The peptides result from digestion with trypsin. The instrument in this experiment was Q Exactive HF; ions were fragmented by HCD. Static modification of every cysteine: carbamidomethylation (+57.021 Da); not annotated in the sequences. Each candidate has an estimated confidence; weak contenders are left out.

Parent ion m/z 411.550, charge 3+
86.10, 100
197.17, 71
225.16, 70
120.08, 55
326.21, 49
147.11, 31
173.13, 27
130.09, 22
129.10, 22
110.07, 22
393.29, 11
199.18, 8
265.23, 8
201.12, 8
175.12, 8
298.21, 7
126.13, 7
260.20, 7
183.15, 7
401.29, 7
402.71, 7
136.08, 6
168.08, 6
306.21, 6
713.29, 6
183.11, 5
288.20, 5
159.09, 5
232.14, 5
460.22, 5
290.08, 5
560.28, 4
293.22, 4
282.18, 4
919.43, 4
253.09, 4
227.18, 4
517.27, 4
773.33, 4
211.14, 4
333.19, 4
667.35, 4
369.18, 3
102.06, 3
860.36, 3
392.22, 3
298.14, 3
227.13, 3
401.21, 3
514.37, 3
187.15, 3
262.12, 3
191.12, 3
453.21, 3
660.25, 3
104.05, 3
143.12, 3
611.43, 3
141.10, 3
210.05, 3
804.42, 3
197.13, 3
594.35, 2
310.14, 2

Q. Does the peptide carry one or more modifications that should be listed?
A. No, none.

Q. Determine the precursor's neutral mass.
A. The expression (m/z − 1.00728) × 3 evaluates to 1231.628 Da.

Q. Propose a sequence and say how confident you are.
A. LSLDHMEFLK [confident, 99%]

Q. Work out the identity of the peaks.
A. Imm-L/I at 86.10, Imm-E at 102.06, Imm-M at 104.05, Imm-H at 110.07, Imm-F at 120.08, y1-H2O at 129.10, y1-NH3 at 130.09, y1 at 147.11, a2 at 173.13, b2-H2O at 183.11, b2 at 201.12, internal DH at 253.09, y2 at 260.20, y6^2 at 402.71, internal SLDH at 453.21, y7^2 at 460.22, y9^2 at 560.28, y5 at 667.35, y6 at 804.42, y7 at 919.43

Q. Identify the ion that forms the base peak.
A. That's Imm-L/I at m/z 86.10, in other words the immonium ion of leucine or isoleucine.

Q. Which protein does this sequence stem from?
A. MAGE domain-containing protein (mage-1, O01549, Caenorhabditis elegans), residues 152 to 161.